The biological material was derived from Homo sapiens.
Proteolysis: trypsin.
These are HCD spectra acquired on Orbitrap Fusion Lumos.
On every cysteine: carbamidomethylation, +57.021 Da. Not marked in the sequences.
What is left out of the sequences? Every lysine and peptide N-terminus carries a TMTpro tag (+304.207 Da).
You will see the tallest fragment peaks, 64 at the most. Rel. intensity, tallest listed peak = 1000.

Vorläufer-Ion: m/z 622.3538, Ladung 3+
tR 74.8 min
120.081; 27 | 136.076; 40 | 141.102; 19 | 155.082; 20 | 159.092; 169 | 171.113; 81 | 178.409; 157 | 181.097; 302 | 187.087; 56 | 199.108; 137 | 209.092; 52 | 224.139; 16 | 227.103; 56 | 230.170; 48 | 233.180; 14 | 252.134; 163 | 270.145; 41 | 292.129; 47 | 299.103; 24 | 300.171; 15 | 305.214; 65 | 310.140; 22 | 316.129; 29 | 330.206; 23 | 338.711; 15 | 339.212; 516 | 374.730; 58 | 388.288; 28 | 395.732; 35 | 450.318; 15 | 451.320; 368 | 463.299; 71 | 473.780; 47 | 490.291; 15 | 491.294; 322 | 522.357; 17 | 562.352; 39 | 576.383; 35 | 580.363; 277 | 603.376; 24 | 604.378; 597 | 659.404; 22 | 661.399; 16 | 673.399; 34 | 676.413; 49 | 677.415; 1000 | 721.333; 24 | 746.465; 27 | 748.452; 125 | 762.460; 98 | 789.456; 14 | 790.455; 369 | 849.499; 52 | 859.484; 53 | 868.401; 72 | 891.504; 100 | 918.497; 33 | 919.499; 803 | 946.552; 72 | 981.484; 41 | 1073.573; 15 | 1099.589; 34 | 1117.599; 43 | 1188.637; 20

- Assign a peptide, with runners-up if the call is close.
  WLWEPTAPEK
Probability: 99%
Not ruled out: -

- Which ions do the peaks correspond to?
  y3+: 677.415
b4+: 919.499
b2+: 604.378
y3++: 339.212
b3+: 790.455
y1+: 451.320
b1+: 491.294
int PT-H2O: 181.097
y2+: 580.363
imm(W): 159.092
int PTA-H2O: 252.134
int PT: 199.108
y4+: 748.452
a4+: 891.504
a3+: 762.460
int PT-CO: 171.113
y6+: 946.552
a1+: 463.299
cleaved tag: 305.214
y4++: 374.730
int EP: 227.103
y5+: 849.499
int EP-H2O: 209.092
y6++: 473.780
b6+: 1117.599
int PTA: 270.145
y2-H2O+: 562.352
a2+: 576.383
b6-H2O+: 1099.589
int WE: 316.129
y3-H2O++: 330.206
y3-H2O+: 659.404
b7+: 1188.637
int LW: 300.171

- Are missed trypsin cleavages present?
  Zero.

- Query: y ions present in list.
  y1, y2, y3, y4, y5 and y6.